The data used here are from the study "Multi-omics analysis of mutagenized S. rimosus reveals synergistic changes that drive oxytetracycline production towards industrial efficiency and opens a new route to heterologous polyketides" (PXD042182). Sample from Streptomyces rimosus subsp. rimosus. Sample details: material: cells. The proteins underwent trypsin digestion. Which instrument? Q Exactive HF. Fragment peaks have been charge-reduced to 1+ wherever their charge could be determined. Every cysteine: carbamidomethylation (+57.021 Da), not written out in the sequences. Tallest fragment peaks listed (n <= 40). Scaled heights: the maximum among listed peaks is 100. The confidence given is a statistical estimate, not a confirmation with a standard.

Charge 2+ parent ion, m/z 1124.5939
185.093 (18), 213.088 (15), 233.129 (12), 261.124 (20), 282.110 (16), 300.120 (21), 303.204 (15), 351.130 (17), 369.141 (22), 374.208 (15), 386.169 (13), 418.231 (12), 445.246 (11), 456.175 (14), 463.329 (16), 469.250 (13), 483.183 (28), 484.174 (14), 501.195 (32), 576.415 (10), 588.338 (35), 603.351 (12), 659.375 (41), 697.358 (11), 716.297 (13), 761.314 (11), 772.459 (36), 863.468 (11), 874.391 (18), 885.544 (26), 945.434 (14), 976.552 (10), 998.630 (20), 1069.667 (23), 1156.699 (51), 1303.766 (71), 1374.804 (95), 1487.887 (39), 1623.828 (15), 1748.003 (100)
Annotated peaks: y3+ +GVK 303.20 | y4+ +D 418.23 | y6+ +GL 588.34 | y7+ +A 659.38 | y8+ +L 772.46 | y9+ +L 885.54 | y10+ +L 998.63 | y11+ +A 1069.67 | y12+ +S 1156.70 | y13+ +F 1303.77 | y14+ +A 1374.80 | y15+ +L 1487.89 | y17+ +PY 1748.00 | b2+ +DP 213.09 | b3+ +S 300.12 | b5+ +SN 501.20 | b7+ +PY 761.31 | b8+ +L 874.39 | b9+ +A 945.43 | b3-H2O+ 282.11 | b4-H2O+ 369.14 | b5-H2O+ 483.18 | b5-NH3+ 484.17 | a2+ 185.09 | int. PY-CO 233.13 | int. PY 261.12 | int. PYL 374.21 | int. PSSN 386.17 | int. PYLA 445.25
Peptide: DPSSNPYLAFSALLLAGLDGVK
Assignment confidence: high, 99%
Modified residues: none
Calculated mass: 2247.1787 Da
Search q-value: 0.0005
Protein's organism: Streptomyces rimosus
Observed mass: 2247.173 Da
Termini: one end was not made by the enzyme